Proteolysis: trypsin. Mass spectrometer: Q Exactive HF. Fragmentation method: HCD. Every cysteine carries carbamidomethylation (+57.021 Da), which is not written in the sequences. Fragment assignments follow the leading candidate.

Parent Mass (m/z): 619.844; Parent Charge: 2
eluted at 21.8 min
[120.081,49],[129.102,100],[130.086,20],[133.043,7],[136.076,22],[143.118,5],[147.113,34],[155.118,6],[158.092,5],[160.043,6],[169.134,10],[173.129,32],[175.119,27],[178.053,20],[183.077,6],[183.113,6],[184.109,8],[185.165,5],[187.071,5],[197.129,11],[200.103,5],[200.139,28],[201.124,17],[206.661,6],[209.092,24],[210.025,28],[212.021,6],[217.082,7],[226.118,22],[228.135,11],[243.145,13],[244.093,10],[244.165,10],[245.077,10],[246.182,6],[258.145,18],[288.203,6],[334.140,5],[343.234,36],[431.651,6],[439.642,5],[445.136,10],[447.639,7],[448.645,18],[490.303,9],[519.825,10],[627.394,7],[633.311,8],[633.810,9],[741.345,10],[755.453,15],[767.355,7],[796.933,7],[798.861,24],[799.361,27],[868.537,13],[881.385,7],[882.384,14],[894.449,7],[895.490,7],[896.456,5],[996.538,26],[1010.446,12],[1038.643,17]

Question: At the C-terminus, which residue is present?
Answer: Lysine (K)

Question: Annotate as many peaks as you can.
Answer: {"y1": 147.113, "y2": 246.182, "y3": 343.234, "y4": 490.303, "y7": 895.490, "y8": 996.538, "b2": 243.145, "b7": 896.456, "y1-H2O": 129.102, "y1-NH3": 130.086, "b2-NH3": 226.118, "imm F": 120.081, "imm Y": 136.076}

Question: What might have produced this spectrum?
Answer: NKTELYFPVK (99%)

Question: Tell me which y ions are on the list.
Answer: y1, y2, y3, y4, y7 and y8.

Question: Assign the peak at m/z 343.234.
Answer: You are looking at y3 at m/z 343.234, which corresponds to the last 3 residues (PVK), charge 1+.

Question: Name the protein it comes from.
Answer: Histone H2B.N (H2BN1, P0DW85), residues 14 to 23.